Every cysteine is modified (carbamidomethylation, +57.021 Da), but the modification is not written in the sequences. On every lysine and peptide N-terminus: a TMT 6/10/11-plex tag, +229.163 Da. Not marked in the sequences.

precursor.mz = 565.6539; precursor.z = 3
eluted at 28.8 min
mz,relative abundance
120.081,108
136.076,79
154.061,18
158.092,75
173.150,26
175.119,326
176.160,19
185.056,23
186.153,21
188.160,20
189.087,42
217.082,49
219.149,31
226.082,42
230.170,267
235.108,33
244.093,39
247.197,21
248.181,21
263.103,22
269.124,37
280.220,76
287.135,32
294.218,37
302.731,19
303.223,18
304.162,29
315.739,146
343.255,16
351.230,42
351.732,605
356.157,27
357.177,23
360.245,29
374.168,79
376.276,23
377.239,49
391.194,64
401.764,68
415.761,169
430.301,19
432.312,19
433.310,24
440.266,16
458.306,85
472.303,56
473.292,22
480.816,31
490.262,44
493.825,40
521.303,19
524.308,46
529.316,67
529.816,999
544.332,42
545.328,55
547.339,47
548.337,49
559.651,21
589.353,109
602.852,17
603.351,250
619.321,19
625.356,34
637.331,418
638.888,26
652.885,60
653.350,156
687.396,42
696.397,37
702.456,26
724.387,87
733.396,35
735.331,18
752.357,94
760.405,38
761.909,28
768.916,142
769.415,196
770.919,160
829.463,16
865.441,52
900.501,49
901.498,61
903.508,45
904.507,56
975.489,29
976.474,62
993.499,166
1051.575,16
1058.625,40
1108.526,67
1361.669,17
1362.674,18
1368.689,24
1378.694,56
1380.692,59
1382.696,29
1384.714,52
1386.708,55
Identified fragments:
  120.081 imm. F
  158.092 y1-NH3
  175.119 y1
  189.087 SE-CO internal
  217.082 SE internal
  230.170 tag ion
  235.108 DF-CO internal
  244.093 DQ internal
  263.103 DF internal
  287.135 y2-NH3
  294.218 b1^2+
  304.162 y2
  351.732 b2^2+
  357.177 DQL internal
  374.168 y3-NH3
  391.194 y3
  415.761 b3^2+
  472.303 b4^2+
  490.262 y4
  521.303 b5-NH3^2+
  529.816 b5^2+
  559.651 p-H2O^3+
  603.351 b6^2+
  619.321 y5-H2O
  637.331 y5
  652.885 b7^2+
  687.396 b8-H2O^2+
  696.397 b8^2+
  702.456 b2
  735.331 y6-NH3
  752.357 y6
  865.441 y7
  975.489 y8-H2O
  976.474 y8-NH3
  993.499 y8
  1058.625 b5
  1108.526 y9
Hits:
* KDQLDFVSER (99%)
Mods: only the fixed ones
Monoisotopic mass: 1693.9405 Da
Precursor mass error: -0.4 ppm
Explained intensity: 60%
Taxon: Rattus norvegicus
Precursor neutral mass: 1693.940 Da
Order not fixed by the main ion series: none

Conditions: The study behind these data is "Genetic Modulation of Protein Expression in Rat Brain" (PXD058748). The analysed material came from Rattus norvegicus. Sample details: material: whole brain. Enzyme: trypsin. Measured on Orbitrap Fusion (HCD).